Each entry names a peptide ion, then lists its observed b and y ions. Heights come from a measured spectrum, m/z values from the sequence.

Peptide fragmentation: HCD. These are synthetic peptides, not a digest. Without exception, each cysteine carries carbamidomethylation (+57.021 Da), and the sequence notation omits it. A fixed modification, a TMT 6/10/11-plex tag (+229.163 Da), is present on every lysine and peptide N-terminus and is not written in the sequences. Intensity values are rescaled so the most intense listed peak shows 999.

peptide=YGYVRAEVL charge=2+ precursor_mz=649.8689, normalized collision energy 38
- 132.102 (110) (y1)
- 231.170 (210) (y2)
- 393.234 (240) (b1)
- 434.748 (360) (b5++)
- 450.255 (120) (b2)
- 470.266 (70) (b6++)
- 534.787 (999) (b7++)
- 584.322 (190) (b8++)
- 587.351 (60) (y5)
- 613.318 (609) (b3)
- 686.420 (60) (y6)
- 712.387 (320) (b4)
- 849.483 (60) (y7)
- 906.504 (390) (y8)
- 1068.568 (30) (b7)

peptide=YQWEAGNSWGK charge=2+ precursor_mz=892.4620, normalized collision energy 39
- 376.276 (380) (y1)
- 393.234 (879) (b1)
- 433.297 (719) (y2)
- 521.292 (999) (b2)
- 619.377 (330) (y3)
- 706.409 (270) (y4)
- 707.371 (320) (b3)
- 820.451 (90) (y5)
- 836.414 (529) (b4)
- 877.473 (260) (y6)
- 907.451 (200) (b5)
- 948.510 (310) (y7)
- 964.473 (120) (b6)
- 1077.553 (160) (y8)
- 1078.516 (180) (b7)
- 1165.548 (60) (b8)

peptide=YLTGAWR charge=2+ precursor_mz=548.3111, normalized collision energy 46
- 175.119 (999) (y1)
- 361.198 (80) (y2)
- 393.234 (340) (b1)
- 489.257 (70) (y4)
- 506.318 (240) (b2)
- 590.305 (70) (y5)
- 607.365 (170) (b3)
- 664.387 (410) (b4)
- 703.389 (90) (y6)
- 735.424 (110) (b5)

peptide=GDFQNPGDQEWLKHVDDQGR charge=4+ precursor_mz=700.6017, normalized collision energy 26
- 360.199 (171) (y3)
- 402.219 (86) (b2)
- 413.694 (57) (y7++)
- 475.226 (57) (y4)
- 494.939 (57) (y10+++)
- 549.287 (171) (b3)
- 580.639 (143) (y12+++)
- 590.253 (143) (y5)
- 592.323 (143) (y8++)
- 618.981 (29) (y13+++)
- 648.865 (114) (y9++)
- 670.339 (999) (y15+++)
- 677.346 (314) (b4)
- 704.362 (143) (b14+++)
- 708.354 (114) (y16+++)
- 737.385 (171) (b15+++)
- 741.904 (200) (y10++)
- 775.727 (57) (b16+++)
- 791.389 (514) (b5)
- 806.426 (114) (y11++)
- 814.069 (143) (b17+++)
- 826.380 (86) (y7)
- 870.455 (114) (y12++)
- 927.968 (114) (y13++)
- 956.479 (86) (y14++)
- 987.510 (29) (b13++)
- 1005.006 (342) (y15++)
- 1060.490 (57) (b8)
- 1062.027 (57) (y16++)

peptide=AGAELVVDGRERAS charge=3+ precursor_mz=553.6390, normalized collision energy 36
- 301.207 (30) (b1)
- 333.188 (40) (y3)
- 338.180 (999) (y6++)
- 358.229 (10) (b2)
- 395.694 (80) (y7++)
- 429.266 (50) (b3)
- 445.228 (20) (y8++)
- 462.231 (30) (y4)
- 494.762 (10) (y9++)
- 551.304 (120) (y10++)
- 558.308 (340) (b4)
- 599.343 (10) (b10++)
- 663.864 (30) (b11++)
- 671.393 (310) (b5)
- 675.353 (40) (y6)
- 679.855 (50) (y13++)
- 770.461 (140) (b6)
- 790.380 (20) (y7)
- 869.529 (20) (b7)
- 984.556 (160) (b8)

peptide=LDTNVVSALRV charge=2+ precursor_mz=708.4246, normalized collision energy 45
- 274.187 (100) (y2)
- 343.254 (260) (b1)
- 387.271 (40) (y3)
- 458.281 (579) (b2)
- 545.341 (130) (y5)
- 559.329 (160) (b3)
- 644.409 (110) (y6)
- 649.885 (50) (b10++)
- 673.372 (999) (b4)
- 743.477 (40) (y7)
- 772.440 (529) (b5)
- 857.520 (50) (y8)
- 871.509 (140) (b6)
- 958.568 (320) (y9)
- 1029.578 (50) (b8)
- 1073.595 (70) (y10)

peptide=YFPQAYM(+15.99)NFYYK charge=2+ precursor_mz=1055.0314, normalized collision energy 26
- 376.276 (222) (y1)
- 393.234 (333) (b1)
- 539.339 (166) (y2)
- 540.302 (999) (b2)
- 702.402 (166) (y3)
- 765.413 (166) (b4)
- 785.384 (333) (y10++)
- 836.450 (222) (b5)
- 849.471 (111) (y4)
- 858.918 (333) (y11++)
- 963.514 (166) (y5)
- 999.514 (166) (b6)
- 1110.549 (111) (y6)
- 1146.549 (55) (b7)
- 1260.592 (55) (b8)
- 1273.612 (111) (y7)
- 1344.650 (166) (y8)
- 1407.661 (111) (b9)
- 1569.761 (721) (y10)
- 1570.724 (278) (b10)
- 1716.829 (111) (y11)
- 1733.787 (55) (b11)

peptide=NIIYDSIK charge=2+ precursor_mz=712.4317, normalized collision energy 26
- 344.213 (250) (b1)
- 376.276 (300) (y1)
- 457.297 (490) (b2)
- 489.360 (90) (y2)
- 570.381 (460) (b3)
- 576.392 (999) (y3)
- 691.419 (220) (y4)
- 733.445 (160) (b4)
- 848.472 (869) (b5)
- 854.482 (480) (y5)
- 935.504 (120) (b6)
- 967.566 (450) (y6)
- 1048.588 (120) (b7)
- 1080.650 (170) (y7)

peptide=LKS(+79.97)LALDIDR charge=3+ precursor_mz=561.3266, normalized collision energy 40
- 175.119 (999) (y1)
- 290.146 (60) (y2)
- 343.254 (180) (b1)
- 350.760 (230) (b2++)
- 403.230 (669) (y3)
- 518.257 (70) (y4)
- 526.320 (110) (b5++)
- 631.341 (70) (y5)
- 640.375 (70) (b7++)
- 702.378 (110) (y6)
- 754.430 (30) (b9++)
- 815.462 (110) (y7)

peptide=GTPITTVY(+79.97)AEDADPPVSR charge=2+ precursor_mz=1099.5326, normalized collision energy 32
- 175.119 (20) (y1)
- 287.192 (20) (b1)
- 388.239 (80) (b2)
- 555.325 (999) (y5)
- 598.376 (50) (b4)
- 699.424 (30) (b5)
- 741.389 (20) (y7)
- 800.472 (20) (b6)
- 899.540 (30) (b7)
- 1142.570 (10) (b8)
- 1457.676 (30) (b11)
- 1643.740 (150) (b13)

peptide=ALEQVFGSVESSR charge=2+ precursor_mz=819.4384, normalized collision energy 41
- 175.119 (509) (y1)
- 262.151 (120) (y2)
- 301.207 (999) (b1)
- 349.183 (470) (y3)
- 414.291 (450) (b2)
- 478.226 (90) (y4)
- 543.334 (649) (b3)
- 577.294 (70) (y5)
- 664.326 (60) (y6)
- 671.393 (879) (b4)
- 721.348 (170) (y7)
- 770.461 (480) (b5)
- 868.416 (220) (y8)
- 917.529 (100) (b6)
- 967.484 (110) (y9)
- 974.551 (100) (b7)
- 1061.583 (100) (b8)
- 1095.543 (160) (y10)
- 1160.651 (10) (b9)
- 1224.585 (110) (y11)
- 1289.694 (20) (b10)
- 1337.670 (100) (y12)

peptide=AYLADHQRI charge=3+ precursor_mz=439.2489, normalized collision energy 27
- 132.102 (10) (y1)
- 277.164 (839) (y4++)
- 288.203 (110) (y2)
- 301.207 (190) (b1)
- 334.677 (200) (y5++)
- 370.196 (120) (y6++)
- 416.262 (599) (y3)
- 450.742 (130) (b6++)
- 464.271 (999) (b2)
- 508.270 (30) (y8++)
- 514.772 (20) (b7++)
- 553.320 (460) (y4)
- 577.355 (739) (b3)
- 648.392 (230) (b4)
- 668.347 (370) (y5)
- 739.385 (230) (y6)
- 763.419 (509) (b5)